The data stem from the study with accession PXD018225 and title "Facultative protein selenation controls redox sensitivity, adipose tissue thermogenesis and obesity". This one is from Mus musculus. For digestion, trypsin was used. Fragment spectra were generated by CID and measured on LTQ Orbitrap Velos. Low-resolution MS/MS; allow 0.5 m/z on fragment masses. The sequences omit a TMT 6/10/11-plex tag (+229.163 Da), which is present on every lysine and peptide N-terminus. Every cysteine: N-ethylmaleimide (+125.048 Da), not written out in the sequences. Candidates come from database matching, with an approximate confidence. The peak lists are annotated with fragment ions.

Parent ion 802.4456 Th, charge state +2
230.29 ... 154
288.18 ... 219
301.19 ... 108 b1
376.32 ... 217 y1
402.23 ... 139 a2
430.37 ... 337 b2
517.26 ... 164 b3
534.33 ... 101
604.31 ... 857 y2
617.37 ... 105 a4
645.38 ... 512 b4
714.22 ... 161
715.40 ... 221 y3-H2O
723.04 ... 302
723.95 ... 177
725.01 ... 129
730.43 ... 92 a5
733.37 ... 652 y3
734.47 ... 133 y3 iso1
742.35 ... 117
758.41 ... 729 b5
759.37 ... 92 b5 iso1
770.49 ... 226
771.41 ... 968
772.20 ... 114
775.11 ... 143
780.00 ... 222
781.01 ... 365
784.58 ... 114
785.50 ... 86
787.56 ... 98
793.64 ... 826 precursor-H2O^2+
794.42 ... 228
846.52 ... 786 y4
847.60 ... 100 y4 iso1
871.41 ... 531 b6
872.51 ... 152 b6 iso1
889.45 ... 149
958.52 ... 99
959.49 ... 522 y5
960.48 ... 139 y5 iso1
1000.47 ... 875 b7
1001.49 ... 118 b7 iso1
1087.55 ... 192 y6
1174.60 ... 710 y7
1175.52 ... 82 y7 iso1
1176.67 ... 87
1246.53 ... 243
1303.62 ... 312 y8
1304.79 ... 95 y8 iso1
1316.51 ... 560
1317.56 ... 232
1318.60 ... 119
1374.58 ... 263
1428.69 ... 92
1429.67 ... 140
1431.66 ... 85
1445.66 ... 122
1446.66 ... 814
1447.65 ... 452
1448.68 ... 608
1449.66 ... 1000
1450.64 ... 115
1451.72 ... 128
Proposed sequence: AESQLLECK
Chance of being right: 99%
Modifications: only the fixed ones
Intensity explained: 51%
Bonds covered: 8 of 8
Species: Mus musculus
Measured neutral mass: 1602.877 Da
Residues whose order the peaks leave open: none